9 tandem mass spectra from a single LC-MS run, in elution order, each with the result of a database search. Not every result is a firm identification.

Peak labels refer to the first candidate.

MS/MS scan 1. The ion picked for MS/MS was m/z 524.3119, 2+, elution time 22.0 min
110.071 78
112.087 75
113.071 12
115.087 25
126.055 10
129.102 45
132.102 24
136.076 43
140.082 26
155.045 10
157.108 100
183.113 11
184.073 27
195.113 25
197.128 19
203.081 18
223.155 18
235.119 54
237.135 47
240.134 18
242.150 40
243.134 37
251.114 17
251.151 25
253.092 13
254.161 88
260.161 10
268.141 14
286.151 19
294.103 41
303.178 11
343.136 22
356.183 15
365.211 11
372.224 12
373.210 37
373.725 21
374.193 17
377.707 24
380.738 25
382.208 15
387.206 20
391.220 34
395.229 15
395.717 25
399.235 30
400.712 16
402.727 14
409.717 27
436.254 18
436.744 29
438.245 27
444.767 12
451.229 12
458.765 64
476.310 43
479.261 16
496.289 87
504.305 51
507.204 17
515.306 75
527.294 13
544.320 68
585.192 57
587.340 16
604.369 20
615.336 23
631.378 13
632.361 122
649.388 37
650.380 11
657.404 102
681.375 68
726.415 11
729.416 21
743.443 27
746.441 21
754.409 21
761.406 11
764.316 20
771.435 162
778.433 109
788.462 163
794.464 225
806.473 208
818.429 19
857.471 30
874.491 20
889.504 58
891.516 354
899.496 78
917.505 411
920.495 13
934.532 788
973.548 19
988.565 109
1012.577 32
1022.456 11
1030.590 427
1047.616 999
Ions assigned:
y1: 132.10
y2: 260.16
y4: 544.32
y5: 657.40
y6: 794.46
y7: 891.52
b2: 254.16
b3: 391.22
b4: 504.31
b5: 632.36
b6: 788.46
b7++: 458.77
y2-H2O: 242.15
y2-NH3: 243.13
y3-NH3: 399.24
y4-NH3: 527.29
y7-NH3: 874.49
b2-NH3: 237.14
b3-H2O: 373.21
b3-NH3: 374.19
b5-NH3: 615.34
b6-NH3: 771.44
b7-NH3: 899.50
a4: 476.31
a5: 604.37
p-H2O++: 515.31
p: 1047.62
immonium H: 110.07
immonium R-NH3: 112.09
Likeliest peptide: RPHLQRQL, secure
PTMs: none
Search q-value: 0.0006

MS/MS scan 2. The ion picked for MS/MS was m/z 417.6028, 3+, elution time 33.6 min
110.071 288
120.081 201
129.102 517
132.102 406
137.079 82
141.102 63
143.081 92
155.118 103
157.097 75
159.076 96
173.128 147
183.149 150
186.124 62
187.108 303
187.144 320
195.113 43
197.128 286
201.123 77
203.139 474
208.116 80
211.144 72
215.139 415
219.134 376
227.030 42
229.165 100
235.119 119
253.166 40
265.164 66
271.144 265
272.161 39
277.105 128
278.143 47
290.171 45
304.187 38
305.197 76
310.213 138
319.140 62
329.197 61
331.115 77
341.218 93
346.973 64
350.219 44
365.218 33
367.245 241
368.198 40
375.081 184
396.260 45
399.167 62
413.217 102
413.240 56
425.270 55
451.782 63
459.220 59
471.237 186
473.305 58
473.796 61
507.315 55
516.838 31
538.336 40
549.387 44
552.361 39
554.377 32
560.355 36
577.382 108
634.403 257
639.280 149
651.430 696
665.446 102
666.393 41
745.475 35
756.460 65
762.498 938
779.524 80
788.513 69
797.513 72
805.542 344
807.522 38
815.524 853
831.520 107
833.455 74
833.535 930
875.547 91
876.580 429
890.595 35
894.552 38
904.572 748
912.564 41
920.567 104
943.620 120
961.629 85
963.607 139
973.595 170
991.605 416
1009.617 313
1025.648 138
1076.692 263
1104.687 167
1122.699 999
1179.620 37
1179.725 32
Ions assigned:
y1: 132.10
y2: 219.13
y3: 290.17
y8: 756.46
y9: 912.56
y10: 1025.65
y11: 1122.70
b7: 762.50
b8: 890.60
b9: 961.63
b10++: 516.84
b11++: 560.36
y2-H2O: 201.12
y3-H2O: 272.16
y9-H2O: 894.55
y11-H2O: 1104.69
b7-NH3: 745.48
b9-H2O: 943.62
internal PLR: 367.25
internal PLGK: 396.26
internal PLGKAA: 538.34
internal PLRPL: 577.38
internal PLRPLG: 634.40
Likeliest peptide: KPLRPLGKAASL, secure
PTMs: none
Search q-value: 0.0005

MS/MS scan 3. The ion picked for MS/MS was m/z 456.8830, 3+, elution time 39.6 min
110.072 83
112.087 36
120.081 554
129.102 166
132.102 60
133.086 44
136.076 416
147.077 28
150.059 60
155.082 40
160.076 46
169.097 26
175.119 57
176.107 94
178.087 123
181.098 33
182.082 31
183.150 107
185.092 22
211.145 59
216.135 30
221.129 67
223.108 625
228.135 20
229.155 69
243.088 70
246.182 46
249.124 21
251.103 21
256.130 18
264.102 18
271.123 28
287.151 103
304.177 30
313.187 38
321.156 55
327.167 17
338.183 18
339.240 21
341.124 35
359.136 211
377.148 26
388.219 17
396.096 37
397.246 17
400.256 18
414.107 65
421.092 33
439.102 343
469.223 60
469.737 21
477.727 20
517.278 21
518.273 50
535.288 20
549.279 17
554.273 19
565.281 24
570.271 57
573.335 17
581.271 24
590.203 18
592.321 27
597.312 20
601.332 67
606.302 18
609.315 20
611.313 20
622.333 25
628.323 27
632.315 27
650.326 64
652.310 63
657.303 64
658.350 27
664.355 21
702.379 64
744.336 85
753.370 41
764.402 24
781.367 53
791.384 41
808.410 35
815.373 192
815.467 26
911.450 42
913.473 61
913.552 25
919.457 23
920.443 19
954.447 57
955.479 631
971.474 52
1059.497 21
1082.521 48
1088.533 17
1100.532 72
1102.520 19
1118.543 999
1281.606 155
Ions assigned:
y1: 182.08
y2: 338.18
y3: 469.22
y4: 570.27
y5: 657.30
y6: 744.34
y7: 815.37
y8: 971.47
y9: 1118.54
y10: 1281.61
b2: 251.10
b4: 554.27
y2-NH3: 321.16
y8-NH3: 954.45
y8-NH3++: 477.73
y9-H2O: 1100.53
b7-H2O: 781.37
a2: 223.11
internal FR: 304.18
immonium R-NH3: 112.09
immonium F: 120.08
immonium Y: 136.08
Likeliest peptide: SYFRASSTMRY, secure
PTMs: none
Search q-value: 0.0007

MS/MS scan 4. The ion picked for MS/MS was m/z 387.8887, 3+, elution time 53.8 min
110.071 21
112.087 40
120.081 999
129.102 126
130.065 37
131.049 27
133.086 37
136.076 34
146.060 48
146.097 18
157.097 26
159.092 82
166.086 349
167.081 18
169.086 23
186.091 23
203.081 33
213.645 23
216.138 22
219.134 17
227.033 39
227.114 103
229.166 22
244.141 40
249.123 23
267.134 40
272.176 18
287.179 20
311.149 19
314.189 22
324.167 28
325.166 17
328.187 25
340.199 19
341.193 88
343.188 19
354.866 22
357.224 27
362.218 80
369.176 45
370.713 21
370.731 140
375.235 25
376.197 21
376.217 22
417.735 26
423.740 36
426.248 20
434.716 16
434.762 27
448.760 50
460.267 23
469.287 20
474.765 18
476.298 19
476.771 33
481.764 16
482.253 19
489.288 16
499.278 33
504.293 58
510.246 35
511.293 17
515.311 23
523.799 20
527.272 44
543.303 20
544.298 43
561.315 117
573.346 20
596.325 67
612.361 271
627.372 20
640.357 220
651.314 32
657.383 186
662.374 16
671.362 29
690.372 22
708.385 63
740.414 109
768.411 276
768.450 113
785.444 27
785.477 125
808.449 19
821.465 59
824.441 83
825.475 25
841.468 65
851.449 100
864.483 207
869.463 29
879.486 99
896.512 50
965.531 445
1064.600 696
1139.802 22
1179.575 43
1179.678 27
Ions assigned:
y2: 219.13
y3: 375.24
y4: 561.32
y5: 708.39
y6: 821.47
y7++: 489.29
y8: 1064.60
b3: 341.19
y3-H2O: 357.22
y4-H2O: 543.30
y5-H2O: 690.37
y8-H2O++: 523.80
b2-H2O: 167.08
b3-NH3: 324.17
a2: 157.10
internal SRIF: 504.29
immonium R-NH3: 112.09
immonium F: 120.08
immonium W: 159.09
Likeliest peptide: PSRIFWRTV, secure
PTMs: none
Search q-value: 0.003

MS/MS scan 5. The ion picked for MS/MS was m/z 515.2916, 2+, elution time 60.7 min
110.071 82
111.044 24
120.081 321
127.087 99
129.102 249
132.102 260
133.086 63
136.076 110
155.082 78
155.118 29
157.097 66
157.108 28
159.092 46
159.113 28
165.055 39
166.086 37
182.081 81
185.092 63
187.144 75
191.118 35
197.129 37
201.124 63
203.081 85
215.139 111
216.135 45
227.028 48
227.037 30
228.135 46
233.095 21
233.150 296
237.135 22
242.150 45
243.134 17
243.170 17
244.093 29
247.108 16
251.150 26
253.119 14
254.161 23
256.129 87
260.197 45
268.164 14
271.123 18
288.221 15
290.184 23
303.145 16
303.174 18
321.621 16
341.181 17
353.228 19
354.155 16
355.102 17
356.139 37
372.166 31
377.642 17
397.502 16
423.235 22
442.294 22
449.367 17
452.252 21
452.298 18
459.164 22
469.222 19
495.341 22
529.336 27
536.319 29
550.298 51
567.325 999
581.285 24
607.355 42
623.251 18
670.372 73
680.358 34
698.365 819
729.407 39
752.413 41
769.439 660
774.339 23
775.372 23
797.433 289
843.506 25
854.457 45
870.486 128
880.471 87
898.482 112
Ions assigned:
y1: 132.10
y2: 233.15
b2: 254.16
b3: 353.23
b4: 452.30
b5: 567.33
b6: 698.37
b7: 797.43
b8: 898.48
y2-H2O: 215.14
b2-NH3: 237.14
b5-NH3: 550.30
b6-H2O: 680.36
b8-H2O: 880.47
a6: 670.37
a7: 769.44
a8: 870.49
internal PV: 197.13
internal VT: 201.12
Likeliest peptide: RPVVDMVTL, secure
PTMs: none
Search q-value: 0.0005

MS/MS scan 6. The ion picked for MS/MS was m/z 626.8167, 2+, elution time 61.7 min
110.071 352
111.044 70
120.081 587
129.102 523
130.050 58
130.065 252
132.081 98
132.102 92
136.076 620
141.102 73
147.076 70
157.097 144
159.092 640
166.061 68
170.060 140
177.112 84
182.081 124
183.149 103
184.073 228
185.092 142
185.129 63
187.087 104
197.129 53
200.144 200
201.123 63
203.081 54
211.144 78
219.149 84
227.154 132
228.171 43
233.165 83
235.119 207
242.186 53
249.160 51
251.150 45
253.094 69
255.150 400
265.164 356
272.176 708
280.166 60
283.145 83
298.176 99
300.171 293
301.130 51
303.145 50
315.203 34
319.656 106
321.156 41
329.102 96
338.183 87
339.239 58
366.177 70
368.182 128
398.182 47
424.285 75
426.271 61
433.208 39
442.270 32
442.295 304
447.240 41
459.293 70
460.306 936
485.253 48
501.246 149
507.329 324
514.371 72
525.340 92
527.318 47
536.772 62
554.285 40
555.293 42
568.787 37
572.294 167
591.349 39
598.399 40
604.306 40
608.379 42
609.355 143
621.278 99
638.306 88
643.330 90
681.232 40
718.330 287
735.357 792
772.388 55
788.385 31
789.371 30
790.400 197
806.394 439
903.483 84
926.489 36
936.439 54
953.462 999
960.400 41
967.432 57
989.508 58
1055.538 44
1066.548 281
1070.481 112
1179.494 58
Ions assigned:
y1: 182.08
y2: 338.18
y3: 501.25
y4: 638.31
y4++: 319.66
y5: 735.36
y5++: 368.18
y6: 806.39
y7: 953.46
y8: 1066.55
b2: 300.17
b3: 447.24
y2-NH3: 321.16
y4-NH3: 621.28
y5-NH3: 718.33
y6-NH3: 789.37
y7-NH3: 936.44
a2: 272.18
internal PH: 235.12
internal HY: 301.13
internal PHY: 398.18
internal PHYR: 554.29
immonium H: 110.07
immonium F: 120.08
immonium Y: 136.08
immonium W: 159.09
Likeliest peptide: WLFAPHYRY, secure
PTMs: none
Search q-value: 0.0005

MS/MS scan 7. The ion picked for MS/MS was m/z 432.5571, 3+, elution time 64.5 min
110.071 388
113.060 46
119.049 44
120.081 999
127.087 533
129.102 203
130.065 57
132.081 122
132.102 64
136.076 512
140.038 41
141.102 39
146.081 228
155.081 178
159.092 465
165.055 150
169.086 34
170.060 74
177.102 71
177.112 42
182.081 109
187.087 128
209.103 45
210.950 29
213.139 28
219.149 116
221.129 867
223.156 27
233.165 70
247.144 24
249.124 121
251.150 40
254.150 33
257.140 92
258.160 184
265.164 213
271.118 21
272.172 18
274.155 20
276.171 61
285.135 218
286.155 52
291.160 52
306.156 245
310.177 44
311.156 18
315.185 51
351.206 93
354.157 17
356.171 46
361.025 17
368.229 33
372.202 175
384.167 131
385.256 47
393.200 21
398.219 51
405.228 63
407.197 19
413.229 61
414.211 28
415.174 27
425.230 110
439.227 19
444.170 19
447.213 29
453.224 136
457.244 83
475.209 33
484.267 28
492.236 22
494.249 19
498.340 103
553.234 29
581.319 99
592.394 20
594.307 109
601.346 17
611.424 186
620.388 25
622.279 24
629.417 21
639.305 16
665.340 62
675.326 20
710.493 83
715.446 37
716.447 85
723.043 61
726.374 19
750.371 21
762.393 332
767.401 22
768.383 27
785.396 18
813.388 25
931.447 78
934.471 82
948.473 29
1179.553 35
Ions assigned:
y1: 182.08
y2: 310.18
y3: 457.24
y4: 594.31
y5: 665.34
y6: 762.39
y7: 948.47
b2: 249.12
y7-NH3: 931.45
a2: 221.13
internal AH: 209.10
internal FV-CO: 219.15
internal FV: 247.14
internal HF-CO: 257.14
internal VW-CO: 258.16
internal FK: 276.17
internal HF: 285.14
internal VW: 286.16
internal PAH: 306.16
internal AHF: 356.17
internal HFK: 413.23
internal PAHF: 453.22
internal AHFK: 484.27
internal WPAH: 492.24
internal PAHFK: 581.32
immonium H: 110.07
immonium F: 120.08
immonium Y: 136.08
immonium W: 159.09
Likeliest peptide: TFVWPAHFKY, secure
PTMs: none
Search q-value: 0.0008

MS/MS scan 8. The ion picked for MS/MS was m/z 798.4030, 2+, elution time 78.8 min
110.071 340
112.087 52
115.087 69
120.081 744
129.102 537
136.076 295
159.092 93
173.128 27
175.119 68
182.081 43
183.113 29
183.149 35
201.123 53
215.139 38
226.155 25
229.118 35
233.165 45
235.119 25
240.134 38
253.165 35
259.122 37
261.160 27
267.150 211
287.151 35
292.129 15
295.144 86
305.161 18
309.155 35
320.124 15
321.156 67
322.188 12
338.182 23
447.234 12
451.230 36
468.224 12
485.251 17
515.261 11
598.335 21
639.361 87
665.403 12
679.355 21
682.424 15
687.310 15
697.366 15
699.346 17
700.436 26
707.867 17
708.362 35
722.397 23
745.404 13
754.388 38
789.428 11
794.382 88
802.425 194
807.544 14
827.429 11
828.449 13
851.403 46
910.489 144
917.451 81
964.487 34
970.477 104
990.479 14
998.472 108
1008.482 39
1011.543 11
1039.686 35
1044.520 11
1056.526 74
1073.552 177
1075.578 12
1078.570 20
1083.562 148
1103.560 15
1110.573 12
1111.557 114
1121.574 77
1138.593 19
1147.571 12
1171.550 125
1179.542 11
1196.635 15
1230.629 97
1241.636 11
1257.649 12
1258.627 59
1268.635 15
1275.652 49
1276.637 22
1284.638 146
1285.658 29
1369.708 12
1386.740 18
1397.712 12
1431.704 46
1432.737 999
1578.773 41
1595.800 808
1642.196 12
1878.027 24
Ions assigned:
y1: 182.08
y2: 338.18
y3: 485.25
y4: 598.34
y5: 745.40
y6: 802.43
y7: 917.45
y8: 1073.55
b2: 295.14
b5: 679.36
b6: 794.38
b7: 851.40
b8: 998.47
b9: 1111.56
b10: 1258.63
b11++: 707.87
y2-NH3: 321.16
y3-NH3: 468.22
y8-NH3: 1056.53
y9-NH3: 1171.55
y10-NH3: 1284.64
y11-NH3: 1431.70
b11-NH3: 1397.71
a2: 267.15
a8: 970.48
a9: 1083.56
a10: 1230.63
p: 1595.80
internal DGF: 320.12
immonium R-NH3: 112.09
immonium F: 120.08
immonium Y: 136.08
Likeliest peptide: FFLDRDGFLFRY, favoured; else FFIDRDGFLFRY, outside chance
Mass alone cannot separate the I and L versions.

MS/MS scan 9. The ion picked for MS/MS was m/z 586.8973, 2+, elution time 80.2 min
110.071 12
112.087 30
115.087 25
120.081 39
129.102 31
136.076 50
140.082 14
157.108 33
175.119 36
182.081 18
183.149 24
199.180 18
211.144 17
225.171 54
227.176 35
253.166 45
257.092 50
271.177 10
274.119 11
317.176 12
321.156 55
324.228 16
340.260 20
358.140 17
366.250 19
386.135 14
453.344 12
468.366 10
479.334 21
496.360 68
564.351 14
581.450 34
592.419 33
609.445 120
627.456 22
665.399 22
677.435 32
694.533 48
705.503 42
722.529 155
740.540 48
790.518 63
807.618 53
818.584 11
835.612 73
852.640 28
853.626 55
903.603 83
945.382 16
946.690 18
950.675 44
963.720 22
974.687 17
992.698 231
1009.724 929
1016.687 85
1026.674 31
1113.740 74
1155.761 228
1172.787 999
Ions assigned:
y1: 182.08
y4: 564.35
y5: 677.44
y6: 790.52
y7: 903.60
y8: 1016.69
b4: 496.36
b5: 609.45
b6: 722.53
b7: 835.61
y2-NH3: 321.16
b2-NH3: 253.17
b3-NH3: 366.25
b4-NH3: 479.33
b5-NH3: 592.42
b6-NH3: 705.50
b7-NH3: 818.58
b8-NH3: 974.69
a4: 468.37
a5: 581.45
a6: 694.53
a7: 807.62
p: 1172.79
internal LLL: 340.26
internal LLLL: 453.34
immonium R-NH3: 112.09
immonium Y: 136.08
Likeliest peptide: RLLLLLLRY, secure
PTMs: none
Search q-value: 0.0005

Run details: The sample under study is from Homo sapiens. Sample conditions: material: lung tumor tissue; clinical group: non-small cell lung carcinoma; extract: MHC class I immunoprecipitation (W6/32), eluted peptides. No enzymatic digestion preceded the measurement of these peptides. Acquisition instrument: orbitrap.